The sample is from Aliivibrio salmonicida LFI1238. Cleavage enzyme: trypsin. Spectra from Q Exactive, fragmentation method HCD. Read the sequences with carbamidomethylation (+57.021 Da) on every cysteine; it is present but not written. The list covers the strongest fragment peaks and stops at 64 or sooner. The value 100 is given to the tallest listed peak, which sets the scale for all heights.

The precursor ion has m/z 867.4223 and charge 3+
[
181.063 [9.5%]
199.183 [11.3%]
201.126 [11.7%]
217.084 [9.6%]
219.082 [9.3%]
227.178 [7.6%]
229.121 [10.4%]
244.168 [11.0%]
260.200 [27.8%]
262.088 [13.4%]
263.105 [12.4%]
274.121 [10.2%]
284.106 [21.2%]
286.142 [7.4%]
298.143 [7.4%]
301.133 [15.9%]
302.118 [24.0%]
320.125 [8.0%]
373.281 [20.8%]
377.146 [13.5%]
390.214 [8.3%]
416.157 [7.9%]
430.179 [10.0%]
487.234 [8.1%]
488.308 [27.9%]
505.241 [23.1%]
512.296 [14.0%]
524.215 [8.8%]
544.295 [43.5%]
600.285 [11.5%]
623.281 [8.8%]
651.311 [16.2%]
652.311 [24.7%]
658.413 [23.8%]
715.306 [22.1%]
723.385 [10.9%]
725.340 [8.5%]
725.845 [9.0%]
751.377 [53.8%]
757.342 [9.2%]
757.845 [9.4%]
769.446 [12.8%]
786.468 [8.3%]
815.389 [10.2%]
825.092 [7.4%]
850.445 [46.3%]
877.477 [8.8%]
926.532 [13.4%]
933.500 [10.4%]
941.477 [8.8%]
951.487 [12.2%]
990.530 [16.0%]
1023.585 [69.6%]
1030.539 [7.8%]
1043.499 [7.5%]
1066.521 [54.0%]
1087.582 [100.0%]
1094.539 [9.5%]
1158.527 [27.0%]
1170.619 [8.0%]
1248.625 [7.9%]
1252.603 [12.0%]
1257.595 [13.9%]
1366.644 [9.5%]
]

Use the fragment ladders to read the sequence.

The precursor ion at m/z 867.4223 carries charge 3+, so its neutral mass is 2599.245 Da.

With water plus a proton (19.018) as the starting point, the y ladder from the C-terminus reads:
y2 260.200: +241.182 = tentatively K + L/I, order unknown
y3 373.281: +113.081 = L/I
y4 488.308: +115.027 = D
y6 658.413: +170.105 = tentatively A + V, or G + L/I, order unknown
y7 786.468: +128.055 = Q
y8 933.500: +147.032 = M(+15.99)
y9 990.530: +57.030 = G
y10 1087.582: +97.052 = P
From the end of the y ladder to the whole peptide (MH+): 1512.67 = residues not identified by this step

The b-ion series, read from the N-terminus, with a start of 1.007 (one proton):
b? 390.214: +389.207 = residues not identified by this step
b? 505.241: +115.027 = D
b? 652.311: +147.070 = F
b? 751.377: +99.066 = V
b? 850.445: +99.068 = V
b? 951.487: +101.042 = T
b? 1066.521: +115.034 = D
b? 1252.603: +186.082 = W
b? 1366.644: +114.041 = N

b 1366.644 plus y 1087.582 differs from the neutral mass plus two protons by 147.03 = M(+15.99)

Combined: [389.207]DFVVTDWNM[Oxidation]PGM[Oxidation]Q[170.105]DL[241.182]. These steps give only the mass of each gap. Mass does not tell L from I, so L stands for either.

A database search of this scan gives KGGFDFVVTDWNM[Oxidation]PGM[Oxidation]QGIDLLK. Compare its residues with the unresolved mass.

The gap of 389.207 is KGGF, calculated 389.206.
The gap of 170.105 is GI, calculated 170.106.
The gap of 241.182 is LK, calculated 241.179.
Total: 2599.245 Da calculated, 2599.245 Da from the precursor.

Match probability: 99%
Interpreted peaks:
1087.582: y10
1023.585: y10-CH4SO
1066.521: b10
751.377: b7
850.445: b8
544.295: y10++
488.308: y4
260.200: y2
652.311: b6
302.118: internal M[Oxidation]PG
658.413: y6
505.241: b5
373.281: y3
990.530: y9
301.133: internal WN
512.296: y10-CH4SO++
377.146: internal GGFD
926.532: y9-CH4SO
769.446: y7-NH3
951.487: b9
1252.603: b11
600.285: internal PGM[Oxidation]QGI
723.385: a7
229.121: internal ID
933.500: y8
430.179: internal PGM[Oxidation]Q
1366.644: b12
757.845: b13++ isotope
757.342: b13++
390.214: b4
786.468: y7
487.234: b5-H2O
320.125: internal GFD
1170.619: y11-CH4SO
416.157: internal DWN
286.142: internal GID
Probably mixed in: DTVRDDLLDDVYSSTDLSLSM[Oxidation]PK, charge 3, m/z 867.75; its peaks: b7 815.389, b9 1043.499, y10 1094.539, b10 1158.527, b11 1257.595